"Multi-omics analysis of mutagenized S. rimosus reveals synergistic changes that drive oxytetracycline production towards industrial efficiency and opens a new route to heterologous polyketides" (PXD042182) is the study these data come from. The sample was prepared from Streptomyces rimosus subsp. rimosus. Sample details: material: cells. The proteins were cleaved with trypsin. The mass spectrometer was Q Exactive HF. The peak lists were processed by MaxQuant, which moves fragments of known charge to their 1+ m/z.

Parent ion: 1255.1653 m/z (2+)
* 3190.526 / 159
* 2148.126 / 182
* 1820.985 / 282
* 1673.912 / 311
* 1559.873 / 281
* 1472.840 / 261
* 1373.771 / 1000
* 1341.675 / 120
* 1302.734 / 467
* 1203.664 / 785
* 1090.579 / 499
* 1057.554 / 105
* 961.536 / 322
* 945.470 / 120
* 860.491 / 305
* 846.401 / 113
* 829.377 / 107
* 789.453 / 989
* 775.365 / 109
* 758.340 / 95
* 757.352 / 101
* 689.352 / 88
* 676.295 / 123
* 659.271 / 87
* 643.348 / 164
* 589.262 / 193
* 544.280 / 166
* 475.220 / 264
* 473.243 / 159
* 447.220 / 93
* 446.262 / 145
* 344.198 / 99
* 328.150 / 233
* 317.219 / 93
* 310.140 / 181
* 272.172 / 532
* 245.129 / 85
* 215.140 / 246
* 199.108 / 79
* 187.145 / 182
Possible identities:
1) TLFPTEFNSVAVIETAPFVEAVK (confidence 99%)
PTMs: none; Chemical formula: C118H181N25O35; Theoretical neutral mass: 2508.3152 Da; Mass error: +0.3 ppm; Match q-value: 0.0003; Protein match: Beta sliding clamp (dnaN, A0ABY3Z4D5); Species: Streptomyces rimosus; Measured neutral mass: 2508.316 Da
Assigned peaks:
317.219: y3
446.262: y4
789.453: y7
860.491: y8
961.536: y9
1090.579: y10
1203.664: y11
1302.734: y12
1373.771: y13
1472.840: y14
1559.873: y15
1673.912: y16
1820.985: y17
2148.126: y20
215.140: b2
689.352: b6
344.198: b3-18
187.145: a2
199.108: int(PT)
245.129: int(FP)
310.140: int(PTE-18)
328.150: int(PTE)
473.243: int(PFVE)
475.220: int(FPTE)
544.280: int(PFVEA)
589.262: int(PTEFN)
643.348: int(PFVEAV)
676.295: int(PTEFNS)